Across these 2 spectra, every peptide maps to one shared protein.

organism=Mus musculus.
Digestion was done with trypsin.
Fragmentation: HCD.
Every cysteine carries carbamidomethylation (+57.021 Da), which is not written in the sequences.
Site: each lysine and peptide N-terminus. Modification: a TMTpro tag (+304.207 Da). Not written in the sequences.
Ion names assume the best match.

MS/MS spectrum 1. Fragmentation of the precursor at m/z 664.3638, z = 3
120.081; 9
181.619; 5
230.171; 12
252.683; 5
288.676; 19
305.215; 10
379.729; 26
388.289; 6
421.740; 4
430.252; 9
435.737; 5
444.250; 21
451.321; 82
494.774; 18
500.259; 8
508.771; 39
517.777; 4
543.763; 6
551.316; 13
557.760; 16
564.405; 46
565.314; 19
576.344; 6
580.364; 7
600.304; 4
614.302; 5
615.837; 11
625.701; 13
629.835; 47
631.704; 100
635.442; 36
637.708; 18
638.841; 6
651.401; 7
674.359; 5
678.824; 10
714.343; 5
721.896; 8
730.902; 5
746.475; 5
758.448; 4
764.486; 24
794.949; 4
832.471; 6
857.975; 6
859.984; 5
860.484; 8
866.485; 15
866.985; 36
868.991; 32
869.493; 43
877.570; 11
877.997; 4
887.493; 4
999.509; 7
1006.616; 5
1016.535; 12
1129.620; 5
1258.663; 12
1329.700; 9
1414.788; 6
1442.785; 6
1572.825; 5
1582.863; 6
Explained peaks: y1 +K = 451.321, y2 +L = 564.405, y3 +A = 635.442, y4 +E = 764.486, y5 +L = 877.570, y6 +E = 1006.616, b2 +RD = 576.344, b2++ = 288.676, b6++ = 557.760, b7++ +L = 614.302, b8++ +E = 678.824, b9++ +A = 714.343, y4-H2O = 746.475, b4-H3PO4 = 758.448, b4-H3PO4++ = 379.729, b5-H3PO4 = 887.493, b5-H3PO4++ = 444.250, b6-H3PO4 = 1016.535, b6-H3PO4++ = 508.771, b7-H3PO4 = 1129.620, b7-H3PO4++ = 565.314, b8-H3PO4 = 1258.663, b8-H3PO4++ = 629.835, b9-H3PO4 = 1329.700, b10-H3PO4 = 1442.785, b10-H3PO4++ = 721.896, parent-H3PO4+++ = 631.704, tag ion = 305.215
Match: RDLS(+79.97)EELEALK 0.99

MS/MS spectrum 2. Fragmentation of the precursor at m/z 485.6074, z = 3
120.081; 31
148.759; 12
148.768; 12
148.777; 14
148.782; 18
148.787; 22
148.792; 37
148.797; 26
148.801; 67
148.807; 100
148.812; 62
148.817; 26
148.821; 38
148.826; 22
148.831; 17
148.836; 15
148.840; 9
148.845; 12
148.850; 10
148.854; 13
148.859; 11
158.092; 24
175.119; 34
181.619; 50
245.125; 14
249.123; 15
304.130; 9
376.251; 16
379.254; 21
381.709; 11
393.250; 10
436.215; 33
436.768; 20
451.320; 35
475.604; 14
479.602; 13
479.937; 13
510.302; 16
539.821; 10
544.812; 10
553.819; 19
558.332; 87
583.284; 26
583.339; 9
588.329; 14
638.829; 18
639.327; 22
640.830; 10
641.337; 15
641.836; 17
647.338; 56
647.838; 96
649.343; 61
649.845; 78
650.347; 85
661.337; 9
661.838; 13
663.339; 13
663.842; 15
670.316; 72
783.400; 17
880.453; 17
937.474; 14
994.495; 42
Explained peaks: y1 +R = 175.119, y4 +SSS = 436.215, y5 +F = 583.284, y6 +S = 670.316, y7 +I = 783.400, y8 +P = 880.453, y9 +G = 937.474, y10 +G = 994.495, b5++ = 393.250, b6++ +S = 436.768, b7++ +F = 510.302, b8++ +S = 553.819, y1-NH3 = 158.092, y2-NH3 = 245.125, b3-NH3 = 558.332, b8-H2O++ = 544.812, b9-H2O++ = 588.329, parent-H2O+++ = 479.602, immonium F = 120.081, parent-H2O+++ isotope = 479.937
Match: RGGPISFSSSR 0.99

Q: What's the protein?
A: Myosin-10 (Myh10, Q61879).